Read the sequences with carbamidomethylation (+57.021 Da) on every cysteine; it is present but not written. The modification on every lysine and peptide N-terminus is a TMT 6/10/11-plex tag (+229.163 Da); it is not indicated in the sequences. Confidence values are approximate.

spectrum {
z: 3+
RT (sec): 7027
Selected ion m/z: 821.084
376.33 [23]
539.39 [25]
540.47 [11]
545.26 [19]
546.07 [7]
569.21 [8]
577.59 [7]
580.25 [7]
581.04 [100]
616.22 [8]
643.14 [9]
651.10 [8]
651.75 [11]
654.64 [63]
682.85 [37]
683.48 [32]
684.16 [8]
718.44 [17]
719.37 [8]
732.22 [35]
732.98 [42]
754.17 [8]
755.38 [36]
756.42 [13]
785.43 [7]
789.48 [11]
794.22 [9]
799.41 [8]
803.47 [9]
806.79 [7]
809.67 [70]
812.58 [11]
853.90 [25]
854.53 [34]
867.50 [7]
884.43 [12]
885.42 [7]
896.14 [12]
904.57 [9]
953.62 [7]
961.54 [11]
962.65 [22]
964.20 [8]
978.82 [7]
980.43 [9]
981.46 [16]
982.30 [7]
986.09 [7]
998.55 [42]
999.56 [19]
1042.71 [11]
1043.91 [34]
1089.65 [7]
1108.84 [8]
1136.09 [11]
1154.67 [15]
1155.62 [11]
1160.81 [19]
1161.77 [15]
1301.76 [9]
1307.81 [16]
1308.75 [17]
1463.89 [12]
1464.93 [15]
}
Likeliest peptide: M(ox)LDIDQQAFGVNETDYK [high]
PTMs: oxidation on M1; Formula: C102[13C]8H171N23[15N]2O36S; Theoretical neutral mass: 2460.2248 Da; Species: Paratrimastix pyriformis; Neutral mass: 2460.230 Da; Order not fixed by the main ion series: M1-I4, D5-Q6
Ions assigned: y1 376.33, y2 539.39, y2 isotope 540.47, b8 2+ 581.04, y9 2+ 651.75, b9 2+ 654.64, b10 2+ 682.85, b4 718.44, b4 isotope 719.37, b11 2+ 732.22, y4 755.38, y4 isotope 756.42, b12 2+ 789.48, b13 2+ 853.90, y5-NH3 867.50, y5 884.43, y5 isotope 885.42, b14 2+ 904.57, b6 961.54, y6-NH3 981.46, y6-NH3 isotope 982.30, y6 998.55, y6 isotope 999.56, b16 2+ 1043.91, b7 1089.65, y8 1154.67, y8 isotope 1155.62, y9 1301.76, b9 1307.81, b11 1463.89

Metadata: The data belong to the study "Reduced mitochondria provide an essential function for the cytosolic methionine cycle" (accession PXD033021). The sample was sourced from Paratrimastix pyriformis. Sample details: material: cells; tmt channels: differential centrifugation subcellular fractions (LOPIT). Protease: trypsin. MS2 spectra: CID, acquired on Orbitrap Fusion. Fragments were measured at unit resolution, so match them within 0.5 m/z.